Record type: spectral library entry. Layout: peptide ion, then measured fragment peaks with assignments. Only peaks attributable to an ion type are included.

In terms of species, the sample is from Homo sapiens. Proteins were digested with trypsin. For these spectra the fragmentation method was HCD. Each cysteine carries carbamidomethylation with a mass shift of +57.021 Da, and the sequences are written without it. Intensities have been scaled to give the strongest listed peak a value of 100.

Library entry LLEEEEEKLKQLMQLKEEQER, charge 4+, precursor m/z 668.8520
Peak: 199.1806, Intensity: 100 = a2+
Peak: 816.0772, Intensity: 57 = y19+++
Peak: 227.1757, Intensity: 37 = b2+
Peak: 818.4000, Intensity: 28 = y6+
Peak: 773.0610, Intensity: 23 = y18+++
Peak: 175.1188, Intensity: 22 = y1+
Peak: 690.3052, Intensity: 22 = y5+
Peak: 931.4806, Intensity: 21 = y7+
Peak: 241.0816, Intensity: 20 = internal EE-H2O
Peak: 853.7642, Intensity: 19 = y20+++
Peak: 215.1387, Intensity: 17 = internal LE-CO
Peak: 102.0556, Intensity: 17 = Imm-E
Peak: 231.0971, Intensity: 15 = internal EE-CO
Peak: 242.1491, Intensity: 14 = internal QL
Peak: 561.2582, Intensity: 14 = y4+
Peak: 780.4088, Intensity: 14 = y12++
Peak: 243.1337, Intensity: 13 = internal LE
Peak: 101.0714, Intensity: 12 = Imm-Q
Peak: 730.0453, Intensity: 12 = y17+++
Peak: 1190.5883, Intensity: 12 = y9+
Peak: 259.0920, Intensity: 11 = internal EE
Peak: 836.9448, Intensity: 7 = y13++
Confidence: almost certain, 99%